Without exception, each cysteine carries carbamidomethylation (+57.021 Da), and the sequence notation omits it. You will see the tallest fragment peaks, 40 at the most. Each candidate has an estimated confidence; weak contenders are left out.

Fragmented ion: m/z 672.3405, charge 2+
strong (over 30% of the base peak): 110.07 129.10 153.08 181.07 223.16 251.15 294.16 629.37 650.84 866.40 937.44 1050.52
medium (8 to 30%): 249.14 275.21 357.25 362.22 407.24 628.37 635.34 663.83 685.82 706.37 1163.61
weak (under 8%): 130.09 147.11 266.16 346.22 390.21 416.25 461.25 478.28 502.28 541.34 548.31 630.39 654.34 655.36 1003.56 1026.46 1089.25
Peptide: [Carbamyl]-HILACASASDKK (prob. 99%)
Modified residues: carbamylation on the N-terminus | Theoretical neutral mass: 1342.6663 Da | Cleavages seen: 9 of 11 | Protein: PR domain zinc finger protein 2 (PRDM2, Q13029) | Species: Homo sapiens
Labelled peaks: 147.11 is y1, 275.21 is y2, 548.31 is y5, 635.34 is y6, 706.37 is y7, 866.40 is y8, 937.44 is y9, 1050.52 is y10, 1163.61 is y11, 181.07 is b1, 294.16 is b2, 407.24 is b3, 478.28 is b4, 129.10 is y1-H2O, 130.09 is y1-NH3, 153.08 is a1, 266.16 is a2, 663.83 is precursor-NH3 2+, 110.07 is H immonium

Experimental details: Origin (species): Homo sapiens. Conditions of this sample: strain: U2OS; treatment: hydroxyurea; time: 2 h; extract: His10-SUMO-2 conjugate purification (denaturing). Peptides were generated by digestion with trypsin. These are HCD spectra.